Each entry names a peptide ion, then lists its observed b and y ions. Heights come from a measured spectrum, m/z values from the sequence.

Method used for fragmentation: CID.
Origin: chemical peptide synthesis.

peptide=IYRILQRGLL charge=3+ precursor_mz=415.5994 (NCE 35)
132.102 -> I=3 [y1] / 273.674 -> I=1 [b4++] / 277.155 -> I=2 [b2] / 330.216 -> I=2 [b5++] / 350.229 -> I=1 [y6++] / 406.771 -> I=4 [y7++] / 458.309 -> I=2 [y4] / 472.295 -> I=2 [b7++]
484.822 -> I=25 [y8++] / 500.806 -> I=3 [b8++] / 546.340 -> I=3 [b4] / 557.348 -> I=32 [b9++] / 566.353 -> I=100 [y9++] / 586.367 -> I=7 [y5] / 699.451 -> I=3 [y6]

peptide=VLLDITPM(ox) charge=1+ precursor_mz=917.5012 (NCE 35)
263.106 -> I=18 [y2] / 326.244 -> I=3 [b3] / 364.154 -> I=33 [y3] / 441.271 -> I=12 [b4] / 477.238 -> I=5 [y4] / 554.355 -> I=7 [b5] / 592.265 -> I=9 [y5] / 655.403 -> I=100 [b6]
705.349 -> I=22 [y6] / 752.455 -> I=43 [b7]

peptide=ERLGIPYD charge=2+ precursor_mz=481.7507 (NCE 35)
297.108 -> I=1 [y2] / 333.700 -> I=7 [b6++] / 394.161 -> I=100 [y3] / 415.232 -> I=16 [b7++] / 569.341 -> I=83 [b5] / 677.350 -> I=2 [y6] / 829.457 -> I=5 [b7]

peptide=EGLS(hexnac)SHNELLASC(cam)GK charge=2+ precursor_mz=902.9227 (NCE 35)
451.197 -> I=1 [y4] / 522.234 -> I=1 [y5] / 801.359 -> I=100 [b13++] / 1601.711 -> I=4 [b13]

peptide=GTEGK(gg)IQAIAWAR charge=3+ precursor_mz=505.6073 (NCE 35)
159.076 -> I=4 [b2] / 175.119 -> I=13 [y1] / 216.621 -> I=2 [y3++] / 246.156 -> I=11 [y2] / 252.140 -> I=6 [y4++] / 288.119 -> I=3 [b3] / 294.143 -> I=2 [b5++] / 308.682 -> I=16 [y5++]
344.200 -> I=7 [y6++] / 345.140 -> I=3 [b4] / 350.685 -> I=3 [b6++] / 408.230 -> I=19 [y7++] / 414.714 -> I=29 [b7++] / 432.235 -> I=100 [y3] / 450.233 -> I=38 [b8++] / 464.772 -> I=18 [y8++]
503.272 -> I=2 [y4] / 542.293 -> I=32 [b10++] / 585.841 -> I=14 [y9++] / 587.278 -> I=20 [b5] / 614.352 -> I=25 [y10++] / 616.357 -> I=41 [y5] / 635.333 -> I=17 [b11++] / 670.852 -> I=13 [b12++]
678.873 -> I=44 [y11++] / 687.394 -> I=48 [y6] / 700.362 -> I=24 [b6] / 729.397 -> I=8 [y12++] / 815.452 -> I=4 [y7] / 828.421 -> I=7 [b7] / 899.458 -> I=17 [b8] / 1012.542 -> I=2 [b9]

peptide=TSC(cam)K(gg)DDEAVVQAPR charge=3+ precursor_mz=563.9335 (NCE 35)
175.119 -> I=3 [y1] / 189.087 -> I=2 [b2] / 236.137 -> I=3 [y4++] / 272.172 -> I=17 [y2] / 285.672 -> I=21 [y5++] / 335.206 -> I=10 [y6++] / 343.209 -> I=45 [y3] / 349.118 -> I=1 [b3]
370.724 -> I=7 [y7++] / 411.158 -> I=2 [b6++] / 435.246 -> I=1 [y8++] / 471.267 -> I=100 [y4] / 475.680 -> I=9 [b7++] / 511.198 -> I=44 [b8++] / 550.273 -> I=1 [y10++] / 570.336 -> I=82 [y5]
591.255 -> I=3 [b4] / 610.267 -> I=66 [b10++] / 669.404 -> I=27 [y6] / 671.341 -> I=7 [y11++] / 674.296 -> I=23 [b11++] / 706.282 -> I=8 [b5] / 709.814 -> I=25 [b12++] / 740.441 -> I=7 [y7]
751.357 -> I=15 [y12++] / 758.341 -> I=1 [b13++] / 794.873 -> I=1 [y13++] / 821.309 -> I=5 [b6] / 950.352 -> I=8 [b7] / 1021.389 -> I=18 [b8] / 1120.458 -> I=17 [b9] / 1219.526 -> I=2 [b10]

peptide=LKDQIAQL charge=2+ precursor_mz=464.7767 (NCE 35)
132.102 -> I=3 [y1] / 242.186 -> I=65 [b2] / 243.140 -> I=30 [b4++] / 260.160 -> I=33 [y2] / 331.198 -> I=63 [y3] / 335.200 -> I=4 [b6++] / 357.213 -> I=10 [b3] / 399.229 -> I=81 [b7++]
408.235 -> I=3 [y7++] / 444.282 -> I=22 [y4] / 485.272 -> I=22 [b4] / 572.340 -> I=2 [y5] / 598.356 -> I=100 [b5] / 669.393 -> I=77 [b6] / 687.367 -> I=53 [y6] / 797.452 -> I=73 [b7]
815.462 -> I=9 [y7]

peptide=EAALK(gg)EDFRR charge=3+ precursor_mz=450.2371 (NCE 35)
175.119 -> I=4 [y1] / 201.087 -> I=2 [b2] / 239.648 -> I=100 [y3++] / 272.124 -> I=2 [b3] / 297.161 -> I=8 [y4++] / 361.683 -> I=30 [y5++] / 385.208 -> I=2 [b4] / 436.211 -> I=2 [b7++]
482.752 -> I=71 [y6++] / 539.294 -> I=24 [y7++] / 574.812 -> I=29 [y8++] / 610.331 -> I=7 [y9++]

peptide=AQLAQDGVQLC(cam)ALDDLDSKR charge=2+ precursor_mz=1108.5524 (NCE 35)
313.187 -> I=6 [b3] / 384.224 -> I=9 [b4] / 390.246 -> I=38 [y3] / 505.273 -> I=11 [y4] / 512.283 -> I=4 [b5] / 618.357 -> I=58 [y5] / 627.310 -> I=26 [b6] / 653.327 -> I=6 [y11++]
717.356 -> I=6 [y12++] / 733.384 -> I=89 [y6] / 783.400 -> I=21 [b8] / 795.401 -> I=21 [y14++] / 848.411 -> I=42 [y7] / 852.915 -> I=4 [y15++] / 911.458 -> I=17 [b9] / 916.944 -> I=4 [y16++]
952.463 -> I=25 [y17++] / 961.495 -> I=32 [y8] / 1021.497 -> I=4 [b19++] / 1024.542 -> I=19 [b10] / 1032.532 -> I=47 [y9] / 1073.034 -> I=15 [y19++] / 1184.573 -> I=11 [b11] / 1192.563 -> I=68 [y10]
1255.610 -> I=4 [b12] / 1305.647 -> I=40 [y11] / 1368.694 -> I=11 [b13] / 1433.705 -> I=57 [y12] / 1483.721 -> I=17 [b14] / 1532.774 -> I=9 [y13] / 1589.795 -> I=100 [y14] / 1598.748 -> I=19 [b15]
1704.822 -> I=23 [y15] / 1711.832 -> I=4 [b16] / 1826.859 -> I=26 [b17] / 1913.891 -> I=2 [b18]

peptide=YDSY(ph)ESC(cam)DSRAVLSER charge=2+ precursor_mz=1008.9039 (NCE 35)
391.194 -> I=7 [y3] / 459.262 -> I=7 [y8++] / 504.278 -> I=12 [y4] / 516.775 -> I=1 [y9++] / 596.791 -> I=2 [y10++] / 603.346 -> I=6 [y5] / 640.307 -> I=16 [y11++] / 674.383 -> I=8 [y6]
704.828 -> I=4 [y12++] / 738.202 -> I=2 [b5] / 825.234 -> I=2 [b6] / 826.343 -> I=3 [y13++] / 830.484 -> I=8 [y7] / 857.327 -> I=2 [b14++] / 869.859 -> I=100 [y14++] / 917.516 -> I=45 [y8]
927.372 -> I=5 [y15++] / 985.265 -> I=6 [b7] / 1032.543 -> I=1 [y9] / 1100.292 -> I=17 [b8] / 1279.606 -> I=2 [y11] / 1343.425 -> I=6 [b10] / 1414.462 -> I=4 [b11] / 1513.530 -> I=9 [b12]
1626.614 -> I=8 [b13] / 1842.689 -> I=3 [b15]

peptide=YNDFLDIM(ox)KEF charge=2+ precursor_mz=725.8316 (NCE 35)
278.114 -> I=11 [b2] / 295.129 -> I=3 [y2] / 342.175 -> I=4 [y5++] / 393.140 -> I=14 [b3] / 399.689 -> I=9 [y6++] / 423.224 -> I=14 [y3] / 456.231 -> I=1 [y7++] / 529.765 -> I=3 [y8++]
540.209 -> I=9 [b4] / 570.259 -> I=27 [y4] / 578.771 -> I=10 [b9++] / 587.278 -> I=17 [y9++] / 643.292 -> I=100 [b10++] / 644.300 -> I=96 [y10++] / 653.293 -> I=36 [b5] / 683.343 -> I=24 [y5]
768.320 -> I=9 [b6] / 798.370 -> I=26 [y6] / 881.404 -> I=10 [b7] / 911.454 -> I=19 [y7] / 1028.439 -> I=4 [b8] / 1058.523 -> I=6 [y8] / 1156.534 -> I=4 [b9] / 1173.550 -> I=10 [y9]
1287.593 -> I=10 [y10]